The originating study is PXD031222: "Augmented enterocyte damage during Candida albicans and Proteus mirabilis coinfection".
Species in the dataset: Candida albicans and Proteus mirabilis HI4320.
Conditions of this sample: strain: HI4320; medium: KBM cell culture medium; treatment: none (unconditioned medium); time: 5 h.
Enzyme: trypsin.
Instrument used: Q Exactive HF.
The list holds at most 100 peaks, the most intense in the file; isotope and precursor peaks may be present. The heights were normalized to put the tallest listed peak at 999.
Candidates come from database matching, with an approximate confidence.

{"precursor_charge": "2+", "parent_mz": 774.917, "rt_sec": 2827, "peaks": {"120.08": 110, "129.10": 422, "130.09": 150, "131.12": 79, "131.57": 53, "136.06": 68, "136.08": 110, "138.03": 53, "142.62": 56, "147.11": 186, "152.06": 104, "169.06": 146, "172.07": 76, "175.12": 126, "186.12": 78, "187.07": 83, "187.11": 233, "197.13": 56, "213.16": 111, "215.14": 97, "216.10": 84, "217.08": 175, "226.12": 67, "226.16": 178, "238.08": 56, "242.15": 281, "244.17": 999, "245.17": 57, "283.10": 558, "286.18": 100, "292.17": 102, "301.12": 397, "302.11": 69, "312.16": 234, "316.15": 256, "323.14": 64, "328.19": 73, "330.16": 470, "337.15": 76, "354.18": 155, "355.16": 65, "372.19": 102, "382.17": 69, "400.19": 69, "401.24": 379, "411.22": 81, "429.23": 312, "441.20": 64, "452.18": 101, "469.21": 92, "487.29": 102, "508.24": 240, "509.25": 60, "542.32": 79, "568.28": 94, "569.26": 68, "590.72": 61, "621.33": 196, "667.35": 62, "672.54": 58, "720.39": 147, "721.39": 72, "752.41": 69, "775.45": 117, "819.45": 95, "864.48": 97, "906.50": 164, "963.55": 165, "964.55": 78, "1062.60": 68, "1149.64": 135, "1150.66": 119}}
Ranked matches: {"EGNVSVVITYKDPK": 0.99}
Chemical formula: C69H113N17O23
Share of listed intensity explained: 46%
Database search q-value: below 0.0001
From protein: Undecaprenyl phosphate-alpha-4-amino-4-deoxy-L-arabinose arabinosyl transferase 2 (arnT2, B4ETL9)
Position in protein: 514-527
Species: Proteus mirabilis
Measured neutral mass: 1547.819 Da
Order taken from the database: E1-G2, I8-Y10, K11-D12
Interpreted peaks: 129.10 (y_1-H2O), 130.09 (y_1-NH3), 136.08 (Y immonium), 147.11 (y_1), 169.06 (b_2-H2O), 187.07 (b_2), 226.16 (y_2-H2O), 244.17 (y_2), 245.17 (y_2 M+1), 283.10 (b_3-H2O), 286.18 (internal VSV), 301.12 (b_3), 372.19 (a_4), 382.17 (b_4-H2O), 400.19 (b_4), 469.21 (b_5-H2O), 487.29 (y_4), 508.24 (internal TYKD), 509.25 (internal TYKD M+1), 568.28 (b_6-H2O), 569.26 (b_6-NH3), 667.35 (b_7-H2O), 864.48 (y_7), 963.55 (y_8), 964.55 (y_8 M+1), 1062.60 (y_9), 1149.64 (y_10)